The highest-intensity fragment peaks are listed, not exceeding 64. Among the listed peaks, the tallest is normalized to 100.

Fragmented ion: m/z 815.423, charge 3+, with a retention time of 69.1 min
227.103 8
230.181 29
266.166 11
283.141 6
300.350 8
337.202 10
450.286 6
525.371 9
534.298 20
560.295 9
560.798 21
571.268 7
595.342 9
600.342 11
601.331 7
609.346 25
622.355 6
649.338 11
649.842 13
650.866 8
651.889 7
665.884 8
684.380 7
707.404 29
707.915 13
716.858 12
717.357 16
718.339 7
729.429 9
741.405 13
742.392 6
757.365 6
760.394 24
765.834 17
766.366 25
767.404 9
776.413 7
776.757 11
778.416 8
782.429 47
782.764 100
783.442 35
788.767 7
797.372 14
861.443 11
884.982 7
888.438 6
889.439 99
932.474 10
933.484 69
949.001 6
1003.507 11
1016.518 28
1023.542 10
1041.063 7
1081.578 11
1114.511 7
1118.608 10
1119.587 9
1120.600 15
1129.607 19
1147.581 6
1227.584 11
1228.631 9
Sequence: R[+6.0201]LEEPEEPK[+4.0251]VLT[+79.9663]PEEQLADK[+4.0251] (almost certain)
PTMs: a heavy SILAC label on R1, a SILAC label on K9, phosphorylation on T12 and a SILAC label on K20
Calculated monoisotopic mass: 2443.2430 Da
Intensity explained: 55%
Bonds covered: 10 of 19
Protein: Eukaryotic translation initiation factor 3 subunit J (EIF3J, O75822)
Position in protein: 98-117
Organism: Homo sapiens
Order not shown by the fragments: R1-E4, P5-E6, P8-K9, P13-Q16, D19-K20
Labelled peaks:
| m/z | ion |
|---|---|
| 227.103 | internal EP |
| 230.181 | internal PK[+4.0251] |
| 266.166 | y2 |
| 337.202 | y3 |
| 450.286 | y4 |
| 534.298 | b4 |
| 600.342 | b10-H2O++ |
| 609.346 | b10++ |
| 665.884 | b11++ |
| 707.404 | b12-H3PO4++ |
| 729.429 | y13-H3PO4++ |
| 742.392 | b6-H2O |
| 760.394 | b6 |
| 778.416 | y13++ |
| 782.764 | parent-H3PO4+++ |
| 861.443 | a7 |
| 884.982 | b15-H3PO4++ |
| 889.439 | b7 |
| 933.484 | y8 |
| 949.001 | b16-H3PO4++ |
| 1016.518 | y9-H3PO4 |
| 1041.063 | b18-H3PO4++ |
| 1118.608 | b9 |
| 1129.607 | y10-H3PO4 |
| 1227.584 | y10 |

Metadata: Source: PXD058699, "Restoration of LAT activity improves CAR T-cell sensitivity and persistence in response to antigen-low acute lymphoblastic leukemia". The origin of the sample is Homo sapiens. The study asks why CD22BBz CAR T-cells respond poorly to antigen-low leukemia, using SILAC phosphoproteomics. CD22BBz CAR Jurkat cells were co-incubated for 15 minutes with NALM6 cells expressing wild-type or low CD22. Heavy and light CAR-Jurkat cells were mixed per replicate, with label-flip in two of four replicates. Sample conditions: strain: Jurkat (CD22BBz CAR clone) co-incubated with NALM6; material: cells; time: 15 min co-incubation; extract: phosphopeptides (TiO2 and Fe-NTA enrichment); fraction: high pH fraction 6. Digestion was done with trypsin. Peptides were fragmented with HCD and the spectra were recorded on Q Exactive HF-X.